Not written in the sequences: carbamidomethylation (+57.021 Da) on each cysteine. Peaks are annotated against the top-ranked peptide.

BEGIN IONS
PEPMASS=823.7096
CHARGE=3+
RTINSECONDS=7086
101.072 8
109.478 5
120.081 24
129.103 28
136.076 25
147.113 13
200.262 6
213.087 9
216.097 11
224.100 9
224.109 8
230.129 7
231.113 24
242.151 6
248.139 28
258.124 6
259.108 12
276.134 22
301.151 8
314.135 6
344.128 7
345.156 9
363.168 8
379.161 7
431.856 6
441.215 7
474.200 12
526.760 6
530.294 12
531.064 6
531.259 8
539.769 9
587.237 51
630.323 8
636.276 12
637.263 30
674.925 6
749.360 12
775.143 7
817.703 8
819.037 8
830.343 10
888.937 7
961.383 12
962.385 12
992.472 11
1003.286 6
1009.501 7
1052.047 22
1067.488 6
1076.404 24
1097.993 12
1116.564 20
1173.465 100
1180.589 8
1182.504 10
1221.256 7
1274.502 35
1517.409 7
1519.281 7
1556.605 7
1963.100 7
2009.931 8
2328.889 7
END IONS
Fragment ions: 147.113 = y1; 441.215 = y3; 830.343 = y6; 961.383 = y7; 1076.404 = y8; 1173.465 = y9; 587.237 = y9^2+; 1274.502 = y10; 276.134 = b2; 363.168 = b3; 1009.501 = b8; 129.103 = y1-H2O; 258.124 = b2-H2O; 259.108 = b2-NH3; 345.156 = b3-H2O; 474.200 = b4-NH3; 636.276 = b5-H2O; 637.263 = b5-NH3; 749.360 = b6-H2O; 992.472 = b8-NH3; 539.769 = b9-H2O^2+; 101.072 = a1; 248.139 = a2; 817.703 = prec-H2O^3+; 213.087 = PD internal; 216.097 = SQ internal; 301.151 = NSV internal; 314.135 = TPD internal; 344.128 = PDM internal; 379.161 = SQY internal; 120.081 = imm F; 136.076 = imm Y; 962.385 = y7 isotope
Peptide: QFSQYIKNSVTPDMMEEMYK
Estimated confidence: 99%
Lower-ranked matches: n/a
PTMs: none; Monoisotopic mass: 2468.1062 Da; Organism: Homo sapiens; Order not fixed by the main ion series: Q1-F2, Q4-N8, S9-V10, M15-E17, M18-Y19

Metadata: The analysed material came from Homo sapiens. Recorded for this sample: strain: K562; material: cytoplasmic fraction; extract: total protein; method: nanoLC-MS/MS Q Exactive Plus, data-dependent. The proteins had been digested by trypsin. For these spectra the fragmentation method was HCD.